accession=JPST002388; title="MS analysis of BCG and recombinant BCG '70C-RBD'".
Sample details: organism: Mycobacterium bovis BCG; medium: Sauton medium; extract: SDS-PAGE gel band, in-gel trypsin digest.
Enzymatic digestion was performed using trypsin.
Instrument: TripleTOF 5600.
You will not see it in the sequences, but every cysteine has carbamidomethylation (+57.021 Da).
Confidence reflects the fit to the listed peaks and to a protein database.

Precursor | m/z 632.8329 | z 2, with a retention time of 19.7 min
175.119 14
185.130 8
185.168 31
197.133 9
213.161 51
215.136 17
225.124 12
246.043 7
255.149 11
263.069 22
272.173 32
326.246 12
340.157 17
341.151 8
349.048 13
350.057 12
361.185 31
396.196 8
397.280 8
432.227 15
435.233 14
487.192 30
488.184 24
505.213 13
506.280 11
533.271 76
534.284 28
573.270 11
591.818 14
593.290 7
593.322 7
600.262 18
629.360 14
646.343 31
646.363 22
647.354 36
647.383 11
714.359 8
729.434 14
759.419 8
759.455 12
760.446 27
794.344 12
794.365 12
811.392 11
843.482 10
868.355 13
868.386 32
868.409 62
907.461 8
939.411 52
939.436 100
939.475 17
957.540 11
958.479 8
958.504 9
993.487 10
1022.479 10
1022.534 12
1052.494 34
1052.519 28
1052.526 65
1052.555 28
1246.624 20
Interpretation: VIIAGW(+31.99)SAYPR (confidence 90%)
PTMs: dioxidation on W6
Elemental formula: C59H89N15O16
Mass error: -7.8 ppm
Matched intensity: 29%
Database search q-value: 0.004
Neutral mass: 1263.651 Da
Order not fixed by the main ion series: V1-I2
Annotated peaks: y1 at 175.119, a2 at 185.168, b2 at 213.161, y2-NH3 at 255.149, y2 at 272.173, b3 at 326.246, b4 at 397.280, y3 at 435.233, y4 at 506.280, y5 at 593.290, b7 at 759.419, y6-NH3 at 794.344, y6 at 811.392, y7 at 868.386, y8 at 939.436, b9 at 993.487, y9 at 1052.519